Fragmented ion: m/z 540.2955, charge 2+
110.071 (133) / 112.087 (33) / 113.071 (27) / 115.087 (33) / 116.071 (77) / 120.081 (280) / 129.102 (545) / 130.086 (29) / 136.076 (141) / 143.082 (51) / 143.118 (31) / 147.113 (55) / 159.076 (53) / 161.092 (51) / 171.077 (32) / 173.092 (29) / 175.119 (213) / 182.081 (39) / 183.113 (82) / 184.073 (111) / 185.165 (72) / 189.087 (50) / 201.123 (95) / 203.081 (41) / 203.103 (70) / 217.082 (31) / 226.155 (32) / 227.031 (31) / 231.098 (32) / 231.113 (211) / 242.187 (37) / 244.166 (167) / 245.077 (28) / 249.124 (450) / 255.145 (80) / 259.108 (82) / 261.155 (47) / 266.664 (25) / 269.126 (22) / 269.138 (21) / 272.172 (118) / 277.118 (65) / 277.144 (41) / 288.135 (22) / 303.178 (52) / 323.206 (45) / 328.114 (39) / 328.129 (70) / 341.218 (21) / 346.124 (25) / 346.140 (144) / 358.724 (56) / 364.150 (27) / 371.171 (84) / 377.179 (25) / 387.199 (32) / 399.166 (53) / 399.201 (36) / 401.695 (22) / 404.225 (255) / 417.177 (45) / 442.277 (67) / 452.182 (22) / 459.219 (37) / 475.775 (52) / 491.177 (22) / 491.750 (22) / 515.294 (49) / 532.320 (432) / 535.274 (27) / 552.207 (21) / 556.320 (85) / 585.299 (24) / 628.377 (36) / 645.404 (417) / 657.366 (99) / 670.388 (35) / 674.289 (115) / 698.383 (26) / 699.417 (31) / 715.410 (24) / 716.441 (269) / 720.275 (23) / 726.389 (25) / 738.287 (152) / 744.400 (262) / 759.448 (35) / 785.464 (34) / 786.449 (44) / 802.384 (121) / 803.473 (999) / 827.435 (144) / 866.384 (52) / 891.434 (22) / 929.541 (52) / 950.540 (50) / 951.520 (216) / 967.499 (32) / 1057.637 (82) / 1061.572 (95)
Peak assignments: 803.47 y7; 249.12 a2; 532.32 y4; 645.40 y5; 120.08 immonium F; 716.44 y6; 404.23 y3; 175.12 y1; 346.14 b3-H2O; 259.11 b2-H2O; 277.12 b2; 358.72 y6^2; 159.08 internal SA; 303.18 y2; 475.78 y8^2; 950.54 y8; 515.29 y4-NH3; 417.18 b4-H2O; 323.21 y5^2; 786.45 y7-NH3; 242.19 internal LK; 628.38 y5-NH3; 785.46 y7-H2O; 112.09 immonium R-NH3; 387.20 y3-NH3; 699.42 y6-NH3; 364.15 b3; 266.66 y4^2
ID: EFSALKTQR, secure, 99%
Calculated mass: 1078.5771 Da | Bonds covered: 8 of 8 | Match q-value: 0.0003 | From protein: Phosphatidylinositol-3,5-bisphosphate 3-phosphatase MTMR14 (MTMR14, Q8NCE2) | Measured neutral mass: 1078.576 Da | Order not fixed by the main ion series: none

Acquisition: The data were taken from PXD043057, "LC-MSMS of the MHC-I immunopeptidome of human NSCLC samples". The material is from Homo sapiens. Which protease was used? None; the peptides were measured undigested. Spectrometer: orbitrap.